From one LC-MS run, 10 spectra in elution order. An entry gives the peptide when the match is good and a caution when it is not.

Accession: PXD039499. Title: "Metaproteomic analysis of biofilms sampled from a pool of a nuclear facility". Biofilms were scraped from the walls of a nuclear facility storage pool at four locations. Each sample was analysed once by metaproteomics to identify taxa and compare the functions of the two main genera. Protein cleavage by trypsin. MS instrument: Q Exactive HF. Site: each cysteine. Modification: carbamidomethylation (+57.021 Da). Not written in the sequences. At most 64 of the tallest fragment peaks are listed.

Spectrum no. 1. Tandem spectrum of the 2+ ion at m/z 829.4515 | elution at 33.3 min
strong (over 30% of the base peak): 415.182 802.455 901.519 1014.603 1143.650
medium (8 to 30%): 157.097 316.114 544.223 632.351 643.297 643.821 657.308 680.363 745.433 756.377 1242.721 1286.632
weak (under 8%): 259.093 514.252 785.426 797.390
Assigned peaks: 632.35 [y5] | 745.43 [y6 +I] | 802.46 [y7 +G] | 901.52 [y8 +V] | 1014.60 [y9 +I] | 1143.65 [y10 +E] | 1242.72 [y11 +V] | 157.10 [b2 +VG] | 415.18 [b4 +EE] | 514.25 [b5 +V] | 643.30 [b6 +E] | 756.38 [b7 +I] | 785.43 [y7-NH3] | 259.09 [internal EE] | 316.11 [internal GEE]
Likeliest peptide: VGEEVEIVGINNTRK via the M+1 peak
Confidence: 99%
Competing matches: nothing close
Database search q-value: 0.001

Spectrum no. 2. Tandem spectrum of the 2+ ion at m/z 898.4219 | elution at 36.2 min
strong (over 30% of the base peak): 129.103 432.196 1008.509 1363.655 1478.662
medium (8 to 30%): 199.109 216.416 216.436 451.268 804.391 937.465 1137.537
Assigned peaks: 451.27 [y3 +YLR] | 937.47 [y9] | 1008.51 [y10 +A] | 1137.54 [y11 +E] | 1363.66 [y13 +PE] | 1478.66 [y14 +D] | 432.20 [b4]
Likeliest peptide: GMKDPEEAGAAATDYLR via the M+1 peak
Confidence: 90%
Competing matches: nothing close
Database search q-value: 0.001

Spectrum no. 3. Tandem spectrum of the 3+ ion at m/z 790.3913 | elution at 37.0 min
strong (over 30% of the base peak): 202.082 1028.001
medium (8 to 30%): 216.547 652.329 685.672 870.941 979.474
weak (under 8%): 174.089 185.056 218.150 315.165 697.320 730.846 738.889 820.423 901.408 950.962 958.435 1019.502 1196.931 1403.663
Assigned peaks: 950.96 [y17++] | 979.47 [y18++ +G] | 1028.00 [y19++ +P] | 685.67 [y19+++] | 202.08 [b2 +NS] | 315.17 [b3 +I] | 185.06 [b2-NH3] | 174.09 [a2]
Likeliest peptide: NSIPGGPSGEDHLYFTPRPATR
Confidence: 60%
Competing matches: nothing close

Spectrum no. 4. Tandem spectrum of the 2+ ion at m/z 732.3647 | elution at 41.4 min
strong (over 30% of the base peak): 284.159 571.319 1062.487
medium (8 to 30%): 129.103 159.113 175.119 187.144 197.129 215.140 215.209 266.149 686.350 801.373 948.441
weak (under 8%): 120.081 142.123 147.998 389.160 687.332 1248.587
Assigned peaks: 175.12 [y1 +R] | 571.32 [y5] | 686.35 [y6 +D] | 801.37 [y7 +D] | 948.44 [y8 +F] | 1062.49 [y9 +N] | 1248.59 [y11 +SV] | 215.14 [b2 +LT] | 197.13 [b2-H2O] | 284.16 [b3-H2O] | 187.14 [a2] | 120.08 [imm F]
Likeliest peptide: LTSVNFDDPEAVR via the M+1 peak
Confidence: 99%
Competing matches: nothing close
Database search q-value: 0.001

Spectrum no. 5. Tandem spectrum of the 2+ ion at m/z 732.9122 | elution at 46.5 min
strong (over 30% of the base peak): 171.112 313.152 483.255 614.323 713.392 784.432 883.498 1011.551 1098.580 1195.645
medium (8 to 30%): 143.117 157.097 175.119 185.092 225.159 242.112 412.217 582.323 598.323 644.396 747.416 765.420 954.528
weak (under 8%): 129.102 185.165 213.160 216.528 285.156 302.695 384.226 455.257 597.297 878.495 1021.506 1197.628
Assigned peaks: -
Likeliest peptide: unknown

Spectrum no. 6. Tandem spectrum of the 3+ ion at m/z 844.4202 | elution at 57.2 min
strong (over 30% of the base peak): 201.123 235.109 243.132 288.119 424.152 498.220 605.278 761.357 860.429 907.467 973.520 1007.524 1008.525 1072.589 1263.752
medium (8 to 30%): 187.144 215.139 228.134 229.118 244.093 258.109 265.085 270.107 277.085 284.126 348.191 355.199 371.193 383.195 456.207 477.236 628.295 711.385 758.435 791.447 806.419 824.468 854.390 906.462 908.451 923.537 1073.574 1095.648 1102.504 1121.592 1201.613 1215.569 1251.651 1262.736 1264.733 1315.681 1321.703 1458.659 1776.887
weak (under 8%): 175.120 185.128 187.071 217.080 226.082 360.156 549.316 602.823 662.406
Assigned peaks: 265.09 [y2 +DM] | 761.36 [y7] | 860.43 [y8 +V] | 973.52 [y9 +I] | 1072.59 [y10 +V] | 1201.61 [y11 +E] | 1315.68 [y12 +N] | 235.11 [b2 +YA] | 348.19 [b3 +I] | 477.24 [b4 +E] | 1102.50 [b10] | 1215.57 [b11 +I] | 1458.66 [b13 +NE] | 906.46 [y17-NH3++] | 258.11 [internal AAD] | 284.13 [internal PEG] | 371.19 [internal IEQ] | 383.20 [internal PEGV] | 456.21 [internal PTAAD] | 498.22 [internal PEGVD]
Likeliest peptide: YAIEQPEGVDINEVIVRPTAADM via the M+1 peak
Confidence: 98%
Competing matches: nothing close
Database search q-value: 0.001

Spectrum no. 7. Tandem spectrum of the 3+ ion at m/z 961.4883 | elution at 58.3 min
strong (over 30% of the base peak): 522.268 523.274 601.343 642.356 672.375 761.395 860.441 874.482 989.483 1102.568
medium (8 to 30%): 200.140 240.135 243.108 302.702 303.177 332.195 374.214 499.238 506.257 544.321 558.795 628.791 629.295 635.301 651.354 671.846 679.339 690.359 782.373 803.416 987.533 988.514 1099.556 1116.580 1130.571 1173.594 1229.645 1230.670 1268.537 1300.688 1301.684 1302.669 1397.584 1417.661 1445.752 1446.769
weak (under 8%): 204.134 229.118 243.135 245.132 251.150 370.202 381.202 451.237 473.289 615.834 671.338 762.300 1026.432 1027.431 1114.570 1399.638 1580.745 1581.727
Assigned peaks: 303.18 [y3 +GAR] | 374.21 [y4 +A] | 473.29 [y5 +V] | 544.32 [y6 +A] | 601.34 [y7 +G] | 672.38 [y8 +A] | 803.42 [y9 +M] | 860.44 [y10 +G] | 989.48 [y11 +E] | 1102.57 [y12 +I] | 1173.59 [y13 +A] | 1302.67 [y14 +E] | 1417.66 [y15 +D] | 1580.75 [y16 +Y] | 251.15 [b2 +HL] | 451.24 [b4 +AE] | 522.27 [b5 +A] | 690.36 [b7 +PA] | 761.40 [b8 +A] | 381.20 [b8++] | 874.48 [b9 +I] | 988.51 [b10 +N] | 523.27 [b11++ +G] | 1116.58 [b12 +A] | 558.80 [b12++] | 1229.65 [b13 +L] | 1300.69 [b14 +A] | 1399.64 [y15-H2O] | 782.37 [y16-NH3++] | 1099.56 [b12-NH3] | 1445.75 [b15-H2O] | 240.14 [internal APA] | 243.11 [internal NGA] | 243.14 [internal IE] | 1301.68 [b14 iso1]
Likeliest peptide: HLAEAPAAINGALAYDEAIEGMAGAVAGAR via the M+2 peak
Confidence: 99%
Competing matches: nothing close
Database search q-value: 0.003

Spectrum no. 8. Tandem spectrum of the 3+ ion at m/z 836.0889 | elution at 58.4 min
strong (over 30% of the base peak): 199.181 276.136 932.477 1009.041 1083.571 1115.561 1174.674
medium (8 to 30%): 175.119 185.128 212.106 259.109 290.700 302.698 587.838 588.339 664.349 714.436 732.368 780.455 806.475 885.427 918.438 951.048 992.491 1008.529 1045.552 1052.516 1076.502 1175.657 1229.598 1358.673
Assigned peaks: 175.12 [y1 +R] | 1229.60 [y10] | 885.43 [y15++] | 992.49 [y17++ +TL] | 1115.56 [y19++ +FV] | 276.14 [b2 +FQ] | 1052.52 [y9-CH4SO] | 259.11 [b2-NH3]
Likeliest peptide: FQFVTLAGFHQLNYGM[+15.9949]FELAR via the M+1 peak
Confidence: 85%
Competing matches: nothing close
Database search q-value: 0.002

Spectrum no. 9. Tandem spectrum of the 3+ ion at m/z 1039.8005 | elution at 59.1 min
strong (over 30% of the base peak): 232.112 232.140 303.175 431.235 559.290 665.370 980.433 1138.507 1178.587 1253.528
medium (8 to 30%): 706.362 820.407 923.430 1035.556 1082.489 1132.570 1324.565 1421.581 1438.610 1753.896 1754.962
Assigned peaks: 232.14 [y2 +GR] | 303.18 [y3 +A] | 431.24 [y4 +Q] | 559.29 [y5 +Q] | 706.36 [y6 +F] | 820.41 [y7 +N] | 980.43 [y8 +C] | 1138.51 [y10 +GT] | 1253.53 [y11 +D] | 1324.57 [y12 +A] | 1438.61 [y13 +N] | 1421.58 [y13-NH3]
Likeliest peptide: YGLTYDQVGLDASFFNADGTCNFQQAGR via the M+2 peak
Confidence: 85%
Competing matches: nothing close
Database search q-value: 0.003

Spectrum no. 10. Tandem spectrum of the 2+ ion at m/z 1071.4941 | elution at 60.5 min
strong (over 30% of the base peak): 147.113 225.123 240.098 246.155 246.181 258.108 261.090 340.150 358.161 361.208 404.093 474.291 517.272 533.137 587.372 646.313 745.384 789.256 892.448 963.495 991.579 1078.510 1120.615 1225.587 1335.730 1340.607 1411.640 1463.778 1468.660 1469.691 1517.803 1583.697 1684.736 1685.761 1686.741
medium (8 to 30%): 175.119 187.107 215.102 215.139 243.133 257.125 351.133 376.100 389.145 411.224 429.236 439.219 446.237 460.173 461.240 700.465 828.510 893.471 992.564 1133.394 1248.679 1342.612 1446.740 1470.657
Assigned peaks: 175.12 [y1 +R] | 246.16 [y2 +A] | 446.24 [y4 +AE] | 517.27 [y5 +A] | 646.31 [y6 +E] | 745.38 [y7 +V] | 892.45 [y8 +F] | 963.50 [y9 +A] | 1078.51 [y10 +D] | 1225.59 [y11 +F] | 1340.61 [y12 +D] | 1411.64 [y13 +A] | 1468.66 [y14 +G] | 1583.70 [y15 +D] | 1684.74 [y16 +T] | 243.13 [b2 +EL] | 358.16 [b3 +D] | 225.12 [b2-H2O] | 340.15 [b3-H2O] | 439.22 [b4-H2O] | 215.14 [a2] | 187.11 [internal DV-CO] | 215.10 [internal DV] | 429.24 [internal LDVT]
Likeliest peptide: ELDVTDGADFDAFVEAAEAR via the M+1 peak
Confidence: 99%
Competing matches: nothing close
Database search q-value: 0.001